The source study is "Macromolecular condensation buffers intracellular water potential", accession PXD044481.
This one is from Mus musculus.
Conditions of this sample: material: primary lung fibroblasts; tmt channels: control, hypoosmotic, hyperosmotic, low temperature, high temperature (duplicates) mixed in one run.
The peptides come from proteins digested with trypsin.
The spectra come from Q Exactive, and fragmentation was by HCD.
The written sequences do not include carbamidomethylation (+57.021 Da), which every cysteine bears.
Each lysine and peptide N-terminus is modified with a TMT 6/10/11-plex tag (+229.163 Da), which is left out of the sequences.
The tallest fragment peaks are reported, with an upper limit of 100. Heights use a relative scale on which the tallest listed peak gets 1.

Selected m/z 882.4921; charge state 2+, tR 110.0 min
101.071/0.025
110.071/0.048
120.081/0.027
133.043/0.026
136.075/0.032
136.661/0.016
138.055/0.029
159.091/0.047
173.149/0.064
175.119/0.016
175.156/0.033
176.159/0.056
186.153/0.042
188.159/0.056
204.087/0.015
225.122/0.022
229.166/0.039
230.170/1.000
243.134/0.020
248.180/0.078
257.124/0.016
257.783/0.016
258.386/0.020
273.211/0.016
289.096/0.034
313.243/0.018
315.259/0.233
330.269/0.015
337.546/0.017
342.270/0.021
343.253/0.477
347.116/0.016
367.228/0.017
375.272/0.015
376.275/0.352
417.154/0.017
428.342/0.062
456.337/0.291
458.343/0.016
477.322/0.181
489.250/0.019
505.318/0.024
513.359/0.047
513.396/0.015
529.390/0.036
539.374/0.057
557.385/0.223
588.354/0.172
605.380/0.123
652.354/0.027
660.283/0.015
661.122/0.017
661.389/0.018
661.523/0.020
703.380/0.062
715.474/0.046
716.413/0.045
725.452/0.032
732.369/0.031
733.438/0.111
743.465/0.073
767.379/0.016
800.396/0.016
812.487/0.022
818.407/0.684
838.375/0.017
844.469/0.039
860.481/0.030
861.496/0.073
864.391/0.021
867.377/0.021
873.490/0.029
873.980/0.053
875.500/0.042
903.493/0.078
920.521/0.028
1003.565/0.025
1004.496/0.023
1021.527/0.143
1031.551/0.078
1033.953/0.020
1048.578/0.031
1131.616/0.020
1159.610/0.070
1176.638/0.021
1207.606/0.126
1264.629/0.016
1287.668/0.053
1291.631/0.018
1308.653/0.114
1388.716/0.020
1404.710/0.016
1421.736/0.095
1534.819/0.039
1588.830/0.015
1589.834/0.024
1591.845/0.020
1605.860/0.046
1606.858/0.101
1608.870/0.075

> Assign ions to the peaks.
376.275 y1 +K; 477.322 y2 +T; 605.380 y3 +Q; 733.438 y4 +Q; 861.496 y5 +Q; 1021.527 y6 +C; 1207.606 y7 +W; 1308.653 y8 +T; 1421.736 y9 +L; 343.253 b1 +L; 456.337 b2 +L; 557.385 b3 +T; 743.465 b4 +W; 903.493 b5 +C; 1031.551 b6 +Q; 1159.610 b7 +Q; 1287.668 b8 +Q; 1388.716 b9 +T; 588.354 y3-NH3; 716.413 y4-NH3; 844.469 y5-NH3; 1004.496 y6-NH3; 1291.631 y8-NH3; 1404.710 y9-NH3; 539.374 b3-H2O; 725.452 b4-H2O; 315.259 a1; 428.342 a2; 529.390 a3; 875.500 a5; 1131.616 a7; 873.490 precursor-H2O^2+; 873.980 precursor-NH3^2+; 257.124 internal QQ; 289.096 internal CQ; 347.116 internal WC; 417.154 internal CQQ; 101.071 imm Q; 133.043 imm C(cam); 159.091 imm W; 230.170 tag ion

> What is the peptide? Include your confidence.
LLTWCQQQTK
Match confidence: 99%

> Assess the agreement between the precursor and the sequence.
Calculation gives m/z 882.4976, hence an error of -6.2 ppm.

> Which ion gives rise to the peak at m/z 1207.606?
The ion at m/z 1207.606 is y7, corresponding to the last 7 residues (WCQQQTK), charge 1+.